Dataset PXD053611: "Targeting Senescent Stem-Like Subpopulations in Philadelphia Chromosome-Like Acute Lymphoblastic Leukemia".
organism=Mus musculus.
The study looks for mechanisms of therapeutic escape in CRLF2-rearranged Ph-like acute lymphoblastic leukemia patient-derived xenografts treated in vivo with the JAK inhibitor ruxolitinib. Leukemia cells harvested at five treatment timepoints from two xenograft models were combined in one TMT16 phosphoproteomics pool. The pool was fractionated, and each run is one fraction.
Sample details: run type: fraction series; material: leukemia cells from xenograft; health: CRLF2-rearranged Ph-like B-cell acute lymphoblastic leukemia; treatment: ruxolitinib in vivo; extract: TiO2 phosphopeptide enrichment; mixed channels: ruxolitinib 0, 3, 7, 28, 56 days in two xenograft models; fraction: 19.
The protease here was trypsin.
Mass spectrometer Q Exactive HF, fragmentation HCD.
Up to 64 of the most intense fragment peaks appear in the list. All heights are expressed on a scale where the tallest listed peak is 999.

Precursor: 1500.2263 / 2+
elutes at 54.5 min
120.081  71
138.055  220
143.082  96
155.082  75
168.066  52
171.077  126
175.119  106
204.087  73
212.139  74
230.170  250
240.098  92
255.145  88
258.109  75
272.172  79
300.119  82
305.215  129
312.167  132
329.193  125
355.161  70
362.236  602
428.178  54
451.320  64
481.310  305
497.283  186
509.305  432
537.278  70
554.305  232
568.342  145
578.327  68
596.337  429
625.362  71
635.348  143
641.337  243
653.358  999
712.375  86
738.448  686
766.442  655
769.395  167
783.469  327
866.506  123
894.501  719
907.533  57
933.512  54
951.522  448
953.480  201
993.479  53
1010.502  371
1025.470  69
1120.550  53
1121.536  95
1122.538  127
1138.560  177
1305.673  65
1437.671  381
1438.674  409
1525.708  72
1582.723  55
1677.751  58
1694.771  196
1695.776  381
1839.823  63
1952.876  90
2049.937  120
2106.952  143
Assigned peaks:
| m/z | ion |
|---|---|
| 120.08 | immonium F |
| 143.08 | P[+15.9949]G-CO internal |
| 155.08 | GP internal |
| 171.08 | P[+15.9949]G internal |
| 175.12 | y1 |
| 240.10 | EQ-H2O internal |
| 255.15 | y2-NH3 |
| 258.11 | EQ internal |
| 272.17 | y2 |
| 300.12 | P[+15.9949]GE internal |
| 305.22 | intact tag |
| 312.17 | y3-NH3 |
| 329.19 | y3 |
| 355.16 | PP[+15.9949]GS internal |
| 362.24 | b1 |
| 428.18 | P[+15.9949]GEQ internal |
| 481.31 | a2 |
| 497.28 | y5 |
| 509.31 | b2 |
| 537.28 | y6-NH3 |
| 554.31 | y6 |
| 568.34 | a3 |
| 578.33 | b3-H2O |
| 596.34 | b3 |
| 625.36 | a4 |
| 635.35 | b4-H2O |
| 641.34 | y7 |
| 653.36 | b4 |
| 712.38 | y8 |
| 738.45 | a5 |
| 766.44 | b5 |
| 769.40 | y9 |
| 866.51 | a6 |
| 894.50 | b6 |
| 933.51 | b7-H2O |
| 951.52 | b7 |
| 953.48 | y11 |
| 993.48 | y12-NH3 |
| 1010.50 | y12 |
| 1120.55 | y13-H2O |
| 1121.54 | y13-NH3 |
| 1122.54 | y13-NH3 13C |
| 1138.56 | y13 |
| 1305.67 | b11 |
| 1437.67 | y16 |
| 1438.67 | y16 13C |
| 1677.75 | y19-NH3 |
| 1694.77 | y19 |
| 1695.78 | y19 13C |
Match: [+304.2071]-GFSGLQGPP[+15.9949]GSP[+15.9949]GSP[+15.9949]GEQGPSGASGPAGPR, probability 0.65